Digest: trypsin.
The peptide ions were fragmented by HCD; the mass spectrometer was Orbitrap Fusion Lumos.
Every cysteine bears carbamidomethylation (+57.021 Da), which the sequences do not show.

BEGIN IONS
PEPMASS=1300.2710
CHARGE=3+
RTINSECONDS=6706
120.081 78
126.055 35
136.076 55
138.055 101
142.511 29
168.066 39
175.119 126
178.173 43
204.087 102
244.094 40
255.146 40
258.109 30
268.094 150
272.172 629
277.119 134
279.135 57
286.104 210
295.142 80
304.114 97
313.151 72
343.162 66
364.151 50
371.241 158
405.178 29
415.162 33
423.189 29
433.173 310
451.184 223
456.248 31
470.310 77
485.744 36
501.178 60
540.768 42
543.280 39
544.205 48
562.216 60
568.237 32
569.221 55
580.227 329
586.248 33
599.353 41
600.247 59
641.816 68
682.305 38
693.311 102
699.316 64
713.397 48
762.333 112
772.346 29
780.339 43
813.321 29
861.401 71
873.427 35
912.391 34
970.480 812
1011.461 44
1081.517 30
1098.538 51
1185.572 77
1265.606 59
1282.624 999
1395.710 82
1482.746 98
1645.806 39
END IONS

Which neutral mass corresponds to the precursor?
Multiplying (m/z − 1.00728) by 3 gives a neutral mass of 3897.791 Da.

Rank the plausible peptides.
(+42.01)-SSSFELSVQDLNDLLSDGSGCYSLPSQPCNEVVPR, confident, 99%

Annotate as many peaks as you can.
120.081 = imm. F, 136.076 = imm. Y, 175.119 = y1, 244.094 = int(QD), 255.146 = y2-NH3, 272.172 = y2, 277.119 = int(FE), 286.104 = b3-H2O, 295.142 = int(PSQ-H2O), 304.114 = b3, 313.151 = int(PSQ), 343.162 = int(VQD), 364.151 = int(SFE), 371.241 = y3, 423.189 = a4, 433.173 = b4-H2O, 451.184 = b4, 456.248 = int(VQDL), 470.310 = y4, 485.744 = y8++, 501.178 = int(PCNE), 540.768 = y9-H2O++, 562.216 = b5-H2O, 580.227 = b5, 599.353 = y5, 600.247 = int(PCNEV), 641.816 = y11++, 693.311 = b6, 699.316 = int(PCNEVV), 713.397 = y6, 762.333 = b7-H2O, 780.339 = b7, 861.401 = b8-H2O, 873.427 = y7, 970.480 = y8, 1081.517 = y9-NH3, 1098.538 = y9, 1185.572 = y10, 1265.606 = y11-NH3, 1282.624 = y11, 1395.710 = y12, 1482.746 = y13, 1645.806 = y14

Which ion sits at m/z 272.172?
m/z 272.172 represents y2, namely the last 2 residues (PR), charge 1+.

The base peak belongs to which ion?
At m/z 1282.624 the ion is y11, which denotes the last 11 residues (PSQPCNEVVPR), charge 1+.